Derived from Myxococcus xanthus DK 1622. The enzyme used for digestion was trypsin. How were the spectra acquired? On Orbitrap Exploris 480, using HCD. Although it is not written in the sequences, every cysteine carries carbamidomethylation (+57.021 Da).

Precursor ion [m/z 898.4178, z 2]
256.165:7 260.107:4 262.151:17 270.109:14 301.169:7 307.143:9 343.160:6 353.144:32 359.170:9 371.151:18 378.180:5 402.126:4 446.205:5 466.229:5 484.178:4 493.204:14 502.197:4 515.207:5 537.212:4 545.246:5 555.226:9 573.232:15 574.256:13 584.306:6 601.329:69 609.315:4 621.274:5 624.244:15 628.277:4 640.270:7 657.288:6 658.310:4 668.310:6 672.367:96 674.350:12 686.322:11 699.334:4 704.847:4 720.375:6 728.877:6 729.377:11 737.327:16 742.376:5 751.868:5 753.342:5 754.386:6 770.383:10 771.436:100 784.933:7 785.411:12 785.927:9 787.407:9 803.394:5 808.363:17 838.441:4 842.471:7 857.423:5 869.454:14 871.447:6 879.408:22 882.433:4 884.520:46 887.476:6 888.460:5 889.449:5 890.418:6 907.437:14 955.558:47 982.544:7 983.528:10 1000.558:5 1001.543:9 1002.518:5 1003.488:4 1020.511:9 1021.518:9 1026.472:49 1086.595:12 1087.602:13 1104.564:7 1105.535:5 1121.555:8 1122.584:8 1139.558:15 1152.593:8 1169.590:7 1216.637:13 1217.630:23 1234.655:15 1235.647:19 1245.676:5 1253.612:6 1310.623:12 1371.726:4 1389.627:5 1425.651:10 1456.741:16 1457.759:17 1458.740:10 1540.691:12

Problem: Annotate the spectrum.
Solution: [(1026.472, "y9"), (879.408, "y8"), (808.363, "y7"), (737.327, "y6"), (624.244, "y5"), (1139.558, "y10"), (493.204, "y4"), (1540.691, "y14"), (1310.623, "y12"), (1425.651, "y13"), (307.143, "y2"), (1121.555, "y10-H2O"), (256.165, "b3"), (657.288, "b7"), (1253.612, "y11"), (378.180, "y3"), (753.342, "b8-NH3")]

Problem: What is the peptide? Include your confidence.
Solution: AALDN[Deamidated]GNIFAALMDACK
Confidence: 99%
Close rivals: none

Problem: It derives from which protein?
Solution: Fused isobutyryl-CoA mutase (icmF, Q1DA41), residues 1117 to 1133.

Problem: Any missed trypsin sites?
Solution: Missed cleavages: none.

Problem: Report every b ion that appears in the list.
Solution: b3 and b7.